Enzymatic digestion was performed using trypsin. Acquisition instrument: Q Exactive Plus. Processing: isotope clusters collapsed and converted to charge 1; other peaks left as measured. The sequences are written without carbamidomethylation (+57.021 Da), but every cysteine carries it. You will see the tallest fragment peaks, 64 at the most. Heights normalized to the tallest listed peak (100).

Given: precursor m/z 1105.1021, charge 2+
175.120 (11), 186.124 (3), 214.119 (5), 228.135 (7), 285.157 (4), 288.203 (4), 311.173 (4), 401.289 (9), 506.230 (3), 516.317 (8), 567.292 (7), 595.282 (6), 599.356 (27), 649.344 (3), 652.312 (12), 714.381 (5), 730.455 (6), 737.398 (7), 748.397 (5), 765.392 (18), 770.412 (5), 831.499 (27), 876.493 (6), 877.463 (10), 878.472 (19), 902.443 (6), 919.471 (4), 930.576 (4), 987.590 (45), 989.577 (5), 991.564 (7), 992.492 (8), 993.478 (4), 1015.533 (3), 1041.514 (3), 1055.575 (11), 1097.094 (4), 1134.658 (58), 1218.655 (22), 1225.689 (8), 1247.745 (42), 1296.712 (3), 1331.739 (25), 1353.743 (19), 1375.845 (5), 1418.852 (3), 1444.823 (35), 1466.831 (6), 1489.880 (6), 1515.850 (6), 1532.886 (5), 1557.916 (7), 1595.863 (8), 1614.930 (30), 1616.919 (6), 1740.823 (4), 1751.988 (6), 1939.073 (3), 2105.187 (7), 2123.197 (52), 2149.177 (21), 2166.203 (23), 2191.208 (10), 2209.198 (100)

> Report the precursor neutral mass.
2208.190 Da, from (m/z − 1.00728) × 2.

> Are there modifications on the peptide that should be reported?
No.

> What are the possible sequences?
{"VTQEHGILLILDEVQAGFAR": "99%"}

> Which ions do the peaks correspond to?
{"y1+": 175.120, "b3-H2O+": 311.173, "a5+": 567.292, "b5+": 595.282, "y6+": 649.344, "b6+": 652.312, "a7+": 737.398, "b7+": 765.392, "y16++": 876.493, "y8+": 877.463, "b8+": 878.472, "b9+": 991.564, "y9+": 992.492, "y19++": 1055.575, "y11+": 1218.655, "y12+": 1331.739, "y13+": 1444.823, "y14+": 1557.916, "y15+": 1614.930, "y16+": 1751.988, "precursor+": 2209.198}

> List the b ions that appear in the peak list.
b5, b6, b7, b8 and b9.

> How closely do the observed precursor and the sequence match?
The m/z should be 1105.1024 in theory, so the error is -0.3 ppm.

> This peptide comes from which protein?
Diaminobutyrate--2-oxoglutarate transaminase (DN595_09160, A0AB37VMP6), residues 252 to 271 (other genes whose proteins hold it: 6).

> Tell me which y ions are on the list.
y1, y6, y8, y9, y11, y12, y13, y14, y15, y16 and y19.